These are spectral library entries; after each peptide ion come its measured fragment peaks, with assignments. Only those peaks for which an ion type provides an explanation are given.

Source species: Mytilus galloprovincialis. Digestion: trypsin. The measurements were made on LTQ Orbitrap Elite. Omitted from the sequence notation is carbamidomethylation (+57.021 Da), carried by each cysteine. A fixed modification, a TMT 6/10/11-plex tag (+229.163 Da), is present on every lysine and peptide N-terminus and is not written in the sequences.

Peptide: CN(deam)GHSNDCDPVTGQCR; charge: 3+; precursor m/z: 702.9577
817.398 / 100 (y7), 621.275 / 31 (y5), 562.246 / 31 (b3), 110.071 / 24 (imm(H)), 505.228 / 18 (b2), 520.229 / 13 (y4), 720.340 / 10 (y6), 671.312 / 9 (a4)
1207.472 / 9 (y10), 932.425 / 8 (y8), 699.306 / 8 (b4), 604.250 / 7 (y10^2+), 534.250 / 6 (a3), 175.119 / 5 (y1)
Assignment confidence: 0.99